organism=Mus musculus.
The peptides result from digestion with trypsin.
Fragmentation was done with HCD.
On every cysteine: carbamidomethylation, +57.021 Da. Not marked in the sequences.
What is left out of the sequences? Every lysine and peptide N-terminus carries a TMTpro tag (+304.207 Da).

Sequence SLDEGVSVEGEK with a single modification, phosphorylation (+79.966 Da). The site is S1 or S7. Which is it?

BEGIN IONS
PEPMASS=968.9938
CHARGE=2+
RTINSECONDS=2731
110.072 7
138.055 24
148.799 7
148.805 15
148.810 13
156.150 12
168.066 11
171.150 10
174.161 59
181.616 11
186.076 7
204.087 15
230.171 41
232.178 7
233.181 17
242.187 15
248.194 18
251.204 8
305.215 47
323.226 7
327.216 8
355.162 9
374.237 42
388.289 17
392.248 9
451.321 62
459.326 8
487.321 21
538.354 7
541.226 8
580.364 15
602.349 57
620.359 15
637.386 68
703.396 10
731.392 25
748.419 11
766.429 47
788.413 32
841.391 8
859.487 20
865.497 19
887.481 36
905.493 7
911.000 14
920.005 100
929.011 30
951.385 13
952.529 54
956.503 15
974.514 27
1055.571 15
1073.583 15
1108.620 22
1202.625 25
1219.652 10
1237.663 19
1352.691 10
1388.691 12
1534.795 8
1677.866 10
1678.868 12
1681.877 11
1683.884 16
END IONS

Placement on S1 fits y6+ at 952.529, y8+ at 1108.620 and y9+ at 1237.663; placement on S7 does not. The modification is assigned to S1: S(ph)LDEGVSVEGEK.

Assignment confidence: 99%
Annotated peaks: 920.005 -> prec-H3PO4++, 637.386 -> y3+, 451.321 -> y1+, 602.349 -> b3-H3PO4+, 952.529 -> y6+, 766.429 -> y4+, 305.215 -> whole tag, 887.481 -> b6-H3PO4+, 788.413 -> b5-H3PO4+, 974.514 -> b7-H3PO4+, 731.392 -> b4-H3PO4+, 1202.625 -> b9-H3PO4+, 1108.620 -> y8+, 487.321 -> b2-H3PO4+, 1237.663 -> y9+, 865.497 -> y5+, 620.359 -> y3-NH3+, 580.364 -> y2+, 1073.583 -> b8-H3PO4+, 1388.691 -> b11-H3PO4+, 748.419 -> y4-H2O+, 1352.691 -> y10+, 1219.652 -> y9-H2O+